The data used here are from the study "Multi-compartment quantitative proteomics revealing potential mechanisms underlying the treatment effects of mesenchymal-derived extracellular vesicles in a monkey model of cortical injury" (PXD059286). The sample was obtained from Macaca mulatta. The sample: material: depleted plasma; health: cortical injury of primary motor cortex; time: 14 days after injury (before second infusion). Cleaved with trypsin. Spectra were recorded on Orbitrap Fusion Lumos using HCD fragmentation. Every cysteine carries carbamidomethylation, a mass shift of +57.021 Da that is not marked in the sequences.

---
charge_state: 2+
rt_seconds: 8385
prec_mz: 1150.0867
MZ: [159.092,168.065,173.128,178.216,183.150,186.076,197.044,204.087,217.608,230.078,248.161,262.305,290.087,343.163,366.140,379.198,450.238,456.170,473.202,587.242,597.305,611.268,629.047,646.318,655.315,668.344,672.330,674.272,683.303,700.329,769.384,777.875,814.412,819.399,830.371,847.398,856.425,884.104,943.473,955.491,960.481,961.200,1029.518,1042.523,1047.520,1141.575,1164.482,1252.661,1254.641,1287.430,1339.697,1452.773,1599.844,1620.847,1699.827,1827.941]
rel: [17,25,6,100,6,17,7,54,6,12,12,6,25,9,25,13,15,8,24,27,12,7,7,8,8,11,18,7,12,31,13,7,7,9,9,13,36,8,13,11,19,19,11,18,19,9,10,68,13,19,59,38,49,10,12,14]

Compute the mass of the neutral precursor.
It comes to 2298.159 Da, via (m/z − 1.00728) × 2.

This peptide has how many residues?
Residue count: 21.

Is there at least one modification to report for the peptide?
No.

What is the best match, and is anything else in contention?
NDKDNIFLSPLSVSTAFAMTK
ID confidence: 0.99

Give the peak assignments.
230.078 -> b2; 248.161 -> y2; 343.163 -> int(DNI); 379.198 -> y3; 450.238 -> y4; 456.170 -> b4-NH3; 473.202 -> b4; 587.242 -> b5; 597.305 -> y5; 668.344 -> y6; 672.330 -> a6; 683.303 -> b6-NH3; 700.329 -> b6; 769.384 -> y7; 819.399 -> a7; 830.371 -> b7-NH3; 847.398 -> b7; 856.425 -> y8; 955.491 -> y9; 960.481 -> b8; 1029.518 -> b9-H2O; 1042.523 -> y10; 1047.520 -> b9; 1141.575 -> precursor-NH3 2+; 1252.661 -> y12; 1339.697 -> y13; 1452.773 -> y14; 1599.844 -> y15

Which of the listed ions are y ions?
y2, y3, y4, y5, y6, y7, y8, y9, y10, y12, y13, y14 and y15.